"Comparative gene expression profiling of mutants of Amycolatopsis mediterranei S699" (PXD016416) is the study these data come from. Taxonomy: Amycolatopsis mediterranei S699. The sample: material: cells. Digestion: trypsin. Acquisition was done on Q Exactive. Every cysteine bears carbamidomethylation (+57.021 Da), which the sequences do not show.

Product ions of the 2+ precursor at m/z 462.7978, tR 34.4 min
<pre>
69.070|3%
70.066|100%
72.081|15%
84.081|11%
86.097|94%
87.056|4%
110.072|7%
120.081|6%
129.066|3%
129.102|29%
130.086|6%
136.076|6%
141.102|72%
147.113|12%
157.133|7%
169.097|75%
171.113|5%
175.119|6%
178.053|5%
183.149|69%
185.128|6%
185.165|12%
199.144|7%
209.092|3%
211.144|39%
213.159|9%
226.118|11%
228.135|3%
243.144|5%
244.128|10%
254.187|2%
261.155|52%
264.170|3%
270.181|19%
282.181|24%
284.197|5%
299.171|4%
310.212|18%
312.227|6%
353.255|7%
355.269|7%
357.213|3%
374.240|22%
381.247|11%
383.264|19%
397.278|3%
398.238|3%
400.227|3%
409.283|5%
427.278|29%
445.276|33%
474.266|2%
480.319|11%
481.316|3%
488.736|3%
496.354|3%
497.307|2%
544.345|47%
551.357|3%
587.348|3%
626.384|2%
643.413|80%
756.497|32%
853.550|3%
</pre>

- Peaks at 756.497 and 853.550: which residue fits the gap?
  The observed gap, 97.053, agrees with the residue mass of proline (P), 97.053.

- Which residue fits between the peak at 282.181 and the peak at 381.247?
  Gap of 99.066 observed, consistent with residue mass 99.068 for valine (V).

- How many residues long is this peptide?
  9 amino acid residues.

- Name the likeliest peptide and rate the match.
  APIVVAINK (high, 99%)

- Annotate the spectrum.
  imm. P 70.066
imm. V 72.081
imm. K-NH3 84.081
imm. L/I 86.097
imm. N 87.056
y1-H2O 129.102
y1-NH3 130.086
a2 141.102
y1 147.113
AI-CO internal 157.133
b2 169.097
VA internal 171.113
PI-CO internal 183.149
AI internal 185.128
IV-CO internal 185.165
VV internal 199.144
PI internal 211.144
IV internal 213.159
IN internal 228.135
y2-H2O 243.144
y2-NH3 244.128
a3 254.187
y2 261.155
b3-H2O 264.170
VVA internal 270.181
b3 282.181
VAI internal 284.197
AIN internal 299.171
PIV internal 310.212
IVV internal 312.227
a4 353.255
y3-NH3 357.213
y3 374.240
b4 381.247
IVVA internal 383.264
VAIN internal 398.238
PIVV internal 409.283
y8²⁺ 427.278
y4 445.276
b5 480.319
y5 544.345
b6 551.357
y6-NH3 626.384
y6 643.413
y7 756.497
y8 853.550

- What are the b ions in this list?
  b2, b3, b4, b5 and b6.

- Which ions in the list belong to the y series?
  y1, y2, y3, y4, y5, y6, y7 and y8.

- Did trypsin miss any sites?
  Zero missed sites.

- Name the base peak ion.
  For m/z 70.066, the assignment is imm. P: the immonium ion of proline.